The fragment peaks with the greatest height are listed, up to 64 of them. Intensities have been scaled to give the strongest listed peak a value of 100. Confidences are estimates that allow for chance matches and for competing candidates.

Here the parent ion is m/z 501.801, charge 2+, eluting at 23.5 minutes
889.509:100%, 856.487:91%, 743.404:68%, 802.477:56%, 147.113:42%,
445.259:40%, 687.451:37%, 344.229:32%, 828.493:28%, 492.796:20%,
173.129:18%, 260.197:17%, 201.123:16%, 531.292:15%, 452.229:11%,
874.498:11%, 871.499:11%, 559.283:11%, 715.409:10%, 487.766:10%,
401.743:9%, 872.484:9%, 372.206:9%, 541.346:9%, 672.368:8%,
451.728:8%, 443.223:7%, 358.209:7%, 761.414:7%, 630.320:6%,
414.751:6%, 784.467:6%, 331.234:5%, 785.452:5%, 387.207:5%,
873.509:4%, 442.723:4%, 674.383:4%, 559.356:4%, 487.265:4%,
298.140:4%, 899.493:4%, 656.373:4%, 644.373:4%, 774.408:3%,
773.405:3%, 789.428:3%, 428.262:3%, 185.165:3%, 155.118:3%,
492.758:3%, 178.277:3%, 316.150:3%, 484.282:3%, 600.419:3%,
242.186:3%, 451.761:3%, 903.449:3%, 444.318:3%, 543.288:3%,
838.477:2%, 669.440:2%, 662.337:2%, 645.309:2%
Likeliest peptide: LSDSRIALK
P(correct): 0.99
Close rivals: none in contention
Modified residues: none
Molecular formula: C43H79N13O14
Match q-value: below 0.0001
Residues whose order the peaks leave open: none
Peak labels:
147.113	y(1)
173.129	a(2)
201.123	b(2)
242.186	y(2)-H2O
260.197	y(2)
298.140	b(3)-H2O
316.150	b(3)
331.234	y(3)
344.229	y(6)++
372.206	b(7)++
401.743	y(7)++
428.262	int SRIA
444.318	y(4)
445.259	y(8)++
492.796	prec-H2O++
531.292	a(5)
559.283	b(5)
600.419	y(5)
644.373	a(6)
669.440	y(6)-H2O
672.368	b(6)
687.451	y(6)
715.409	a(7)
743.404	b(7)
784.467	y(7)-H2O
785.452	y(7)-NH3
802.477	y(7)
828.493	a(8)
838.477	b(8)-H2O
856.487	b(8)
871.499	y(8)-H2O
872.484	y(8)-NH3
889.509	y(8)

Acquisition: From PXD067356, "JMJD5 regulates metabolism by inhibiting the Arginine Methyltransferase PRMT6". Species listed for the study: Homo sapiens and Mus musculus. Experimental condition: genotype: JMJD5 catalytically dead mutant. The proteins were cleaved with trypsin. The spectra come from Orbitrap Fusion Lumos, and fragmentation was by HCD.